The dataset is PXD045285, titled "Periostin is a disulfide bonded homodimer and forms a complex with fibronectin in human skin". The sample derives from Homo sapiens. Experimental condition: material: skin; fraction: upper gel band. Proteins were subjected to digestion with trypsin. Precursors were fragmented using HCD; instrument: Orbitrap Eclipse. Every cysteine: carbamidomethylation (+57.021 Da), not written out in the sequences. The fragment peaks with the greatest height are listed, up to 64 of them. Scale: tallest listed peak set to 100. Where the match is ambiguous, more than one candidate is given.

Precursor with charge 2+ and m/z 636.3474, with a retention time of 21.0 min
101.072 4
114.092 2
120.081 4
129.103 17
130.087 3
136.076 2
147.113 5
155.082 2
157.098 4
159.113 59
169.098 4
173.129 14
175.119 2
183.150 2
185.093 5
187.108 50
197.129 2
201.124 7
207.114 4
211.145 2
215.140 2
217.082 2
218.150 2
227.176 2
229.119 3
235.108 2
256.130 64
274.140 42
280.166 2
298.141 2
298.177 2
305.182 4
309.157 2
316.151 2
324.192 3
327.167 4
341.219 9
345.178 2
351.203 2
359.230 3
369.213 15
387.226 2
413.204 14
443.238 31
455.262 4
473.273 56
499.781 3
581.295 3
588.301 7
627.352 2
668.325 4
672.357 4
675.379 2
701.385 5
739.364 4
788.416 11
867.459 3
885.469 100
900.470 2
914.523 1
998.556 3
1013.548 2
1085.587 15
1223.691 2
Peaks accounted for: 129.103 is y1-H2O, 130.087 is y1-NH3, 147.113 is y1, 157.098 is internal PS-CO, 159.113 is a2, 169.098 is b2-H2O, 183.150 is internal LP-CO, 185.093 is internal PS, 187.108 is b2, 201.124 is y2-NH3, 211.145 is internal LP, 218.150 is y2, 229.119 is internal LD, 256.130 is b3-H2O, 274.140 is b3, 280.166 is internal SLP-H2O, 298.141 is internal SLD-H2O, 298.177 is internal SLP, 305.182 is y3, 316.151 is internal SLD, 327.167 is internal PASA, 359.230 is a4, 369.213 is b4-H2O, 387.226 is b4, 413.204 is internal PSLD, 443.238 is y9(2+), 455.262 is y5-H2O, 473.273 is y5, 499.781 is y10(2+), 581.295 is internal PSLDPA, 588.301 is y6, 701.385 is y7, 788.416 is y8, 867.459 is y9-H2O, 885.469 is y9, 998.556 is y10, 1085.587 is y11
Call: SVSLPSLDPASAK
Assignment confidence: confident
Modifications: none; Elemental formula: C55H94N14O20; Mass error: +2.6 ppm; Protein match: Apolipoprotein B-100 (APOB, P04114)
Another precursor seems to contribute: KDTVIKPLLVEPEGLEK [z=3] - 345.178 is b3, 672.357 is y6, 900.470 is y8, 1013.548 is y9, 1223.691 is y11